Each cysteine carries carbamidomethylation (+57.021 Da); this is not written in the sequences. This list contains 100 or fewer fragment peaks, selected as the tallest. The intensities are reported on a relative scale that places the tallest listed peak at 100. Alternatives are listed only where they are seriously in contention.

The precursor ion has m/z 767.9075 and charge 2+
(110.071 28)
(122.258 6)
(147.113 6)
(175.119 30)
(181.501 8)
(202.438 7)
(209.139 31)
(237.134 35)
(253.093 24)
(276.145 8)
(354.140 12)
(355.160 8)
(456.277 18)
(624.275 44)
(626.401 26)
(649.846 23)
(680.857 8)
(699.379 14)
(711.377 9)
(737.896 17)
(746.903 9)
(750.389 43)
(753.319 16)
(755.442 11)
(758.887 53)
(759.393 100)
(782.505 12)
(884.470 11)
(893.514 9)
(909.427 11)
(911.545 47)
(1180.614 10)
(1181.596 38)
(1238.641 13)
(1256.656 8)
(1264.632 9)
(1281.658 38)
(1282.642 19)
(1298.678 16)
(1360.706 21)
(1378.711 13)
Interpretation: HVGQSDERPLLQR - secure
Mods: none
Elemental formula: C64H107N23O21
Monoisotopic mass: 1533.8012 Da
Precursor error: -0.5 ppm
Share of listed intensity explained: 61%
Bonds covered: 6 of 12
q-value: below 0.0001
Source protein: Serine/threonine specific protein phosphatase (TGME49_304955, S8G6N7)
Residues: 2510-2522
Taxon: Toxoplasma gondii
Order not fixed by the main ion series: G3-D6, P9-Q12
Peak identities: 110.071 [imm(H)] | 175.119 [y1] | 209.139 [a2] | 237.134 [b2] | 276.145 [b3-H2O] | 456.277 [y7 2+] | 624.275 [b6] | 626.401 [y5] | 649.846 [y11 2+] | 680.857 [b12 2+] | 699.379 [y12 2+] | 753.319 [b7] | 759.393 [parent-NH3 2+] | 782.505 [y6] | 909.427 [b8] | 911.545 [y7] | 1281.658 [y11-NH3] | 1298.678 [y11] | 1360.706 [b12]

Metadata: The sample was sourced from Toxoplasma gondii ME49. Sample conditions: strain: ME49; extract: in-gel tryptic digest. Protease used: trypsin. Mass spectrometer: Orbitrap Eclipse.